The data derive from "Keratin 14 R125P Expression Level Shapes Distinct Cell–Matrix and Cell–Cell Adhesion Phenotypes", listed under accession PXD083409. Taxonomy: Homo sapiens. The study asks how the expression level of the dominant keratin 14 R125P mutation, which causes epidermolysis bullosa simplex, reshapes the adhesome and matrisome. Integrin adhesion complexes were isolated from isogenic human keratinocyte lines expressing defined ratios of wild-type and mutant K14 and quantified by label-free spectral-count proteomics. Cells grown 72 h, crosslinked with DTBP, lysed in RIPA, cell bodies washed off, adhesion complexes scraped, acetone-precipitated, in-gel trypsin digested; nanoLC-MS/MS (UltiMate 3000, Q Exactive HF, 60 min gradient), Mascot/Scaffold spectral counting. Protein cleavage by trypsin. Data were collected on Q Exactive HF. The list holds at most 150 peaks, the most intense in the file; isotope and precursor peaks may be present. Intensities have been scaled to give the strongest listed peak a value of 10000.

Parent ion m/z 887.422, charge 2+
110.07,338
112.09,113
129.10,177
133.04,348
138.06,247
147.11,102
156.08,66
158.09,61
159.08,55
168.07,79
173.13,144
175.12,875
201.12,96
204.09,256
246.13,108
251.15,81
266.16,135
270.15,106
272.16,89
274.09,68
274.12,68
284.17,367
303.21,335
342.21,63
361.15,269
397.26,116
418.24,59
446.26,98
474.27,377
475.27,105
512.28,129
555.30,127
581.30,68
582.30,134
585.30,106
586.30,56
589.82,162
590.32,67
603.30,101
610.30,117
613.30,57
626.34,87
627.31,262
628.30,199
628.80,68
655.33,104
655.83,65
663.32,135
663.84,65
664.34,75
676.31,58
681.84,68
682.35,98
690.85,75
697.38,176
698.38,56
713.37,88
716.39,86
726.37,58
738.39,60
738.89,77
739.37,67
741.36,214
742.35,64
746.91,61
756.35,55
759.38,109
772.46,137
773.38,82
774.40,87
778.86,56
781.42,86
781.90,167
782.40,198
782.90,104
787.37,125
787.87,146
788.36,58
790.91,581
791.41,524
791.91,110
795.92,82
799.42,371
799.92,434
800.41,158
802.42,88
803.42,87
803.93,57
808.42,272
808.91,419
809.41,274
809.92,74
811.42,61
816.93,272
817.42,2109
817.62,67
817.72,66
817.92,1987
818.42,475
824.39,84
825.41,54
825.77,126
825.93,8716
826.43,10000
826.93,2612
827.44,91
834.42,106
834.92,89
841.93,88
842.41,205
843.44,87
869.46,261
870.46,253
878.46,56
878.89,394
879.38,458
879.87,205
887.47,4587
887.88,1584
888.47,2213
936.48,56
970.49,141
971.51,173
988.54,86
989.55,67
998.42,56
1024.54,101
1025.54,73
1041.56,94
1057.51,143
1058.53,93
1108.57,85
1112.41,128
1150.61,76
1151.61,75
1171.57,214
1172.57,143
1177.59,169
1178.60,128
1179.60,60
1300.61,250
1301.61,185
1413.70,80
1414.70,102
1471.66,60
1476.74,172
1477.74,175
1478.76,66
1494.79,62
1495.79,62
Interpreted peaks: 175.12 = y1 +R | 303.21 = y2 +K | 418.24 = y3 +D | 555.30 = y4 +H | 626.34 = y5 +A | 697.38 = y6 +A | 970.49 = y8 +C(cam)I | 1057.51 = y9 +S | 1171.57 = y10 +N | 586.30 = y10 2+ | 1300.61 = y11 +E | 1413.70 = y12 +I | 787.37 = y13 2+ +C(cam) | 201.12 = b2 +SL | 361.15 = b3 +C(cam) | 1471.66 = b13 | 158.09 = y1-NH3 | 778.86 = y13-NH3 2+ | 173.13 = a2 | 110.07 = immonium H | 112.09 = immonium R-NH3 | 133.04 = immonium C(cam) | 698.38 = y6 iso1 | 787.87 = y13 2+ iso1 | 1172.57 = y10 iso1 | 1301.61 = y11 iso1 | 1414.70 = y12 iso1
Proposed peptides:
* SLC(cam)IENSC(cam)IAAHDKR: 0.90
Modified residues: carbamidomethylation on C3 and carbamidomethylation on C8; Chemical formula: C71H120N24O25S2; Cleavages seen: 12 of 14; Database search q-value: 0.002; From protein: Transforming growth factor-beta-induced protein ig-h3 (TGFBI, Q15582); Location: 471-485; Peptide ends: one end was not made by the enzyme